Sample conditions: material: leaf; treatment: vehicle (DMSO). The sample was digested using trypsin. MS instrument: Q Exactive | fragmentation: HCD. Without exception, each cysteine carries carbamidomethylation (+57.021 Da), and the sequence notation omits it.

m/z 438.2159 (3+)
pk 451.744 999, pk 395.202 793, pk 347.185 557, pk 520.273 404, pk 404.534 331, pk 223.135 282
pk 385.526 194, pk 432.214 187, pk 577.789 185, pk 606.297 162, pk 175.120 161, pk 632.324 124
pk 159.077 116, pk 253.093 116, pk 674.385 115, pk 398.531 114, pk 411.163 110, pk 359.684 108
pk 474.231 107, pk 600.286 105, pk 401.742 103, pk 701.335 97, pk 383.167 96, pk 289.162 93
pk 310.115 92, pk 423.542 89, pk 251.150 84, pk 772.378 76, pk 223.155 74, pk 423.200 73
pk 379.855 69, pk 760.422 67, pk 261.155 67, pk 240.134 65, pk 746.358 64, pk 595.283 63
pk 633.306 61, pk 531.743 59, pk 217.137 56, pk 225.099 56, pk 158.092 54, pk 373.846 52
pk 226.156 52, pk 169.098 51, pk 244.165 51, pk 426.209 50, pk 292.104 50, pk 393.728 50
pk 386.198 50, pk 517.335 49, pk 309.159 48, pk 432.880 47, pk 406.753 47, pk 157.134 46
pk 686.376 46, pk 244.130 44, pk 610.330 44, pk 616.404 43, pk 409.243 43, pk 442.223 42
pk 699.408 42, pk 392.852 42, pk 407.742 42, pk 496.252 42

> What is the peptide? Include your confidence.
TGDHLATGDRGGR, 0.99

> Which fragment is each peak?
y1 (175.120); y3 (289.162); y4(2+) (223.135); y6(2+) (309.159); y7(2+) (359.684); y8(2+) (395.202); y9(2+) (451.744); y10(2+) (520.273); y10(3+) (347.185); y11(2+) (577.789); y11(3+) (385.526); y12(2+) (606.297); y12(3+) (404.534); b2 (159.077); b4 (411.163); b6 (595.283); y1-NH3 (158.092); y6-NH3 (600.286); y7-NH3 (701.335); y8-H2O(2+) (386.198); a4 (383.167); p-H2O(3+) (432.214); internal HL-CO (223.155); internal DH-CO (225.099); internal HL (251.150); internal DH (253.093); internal GDH (310.115); internal GDHL (423.200)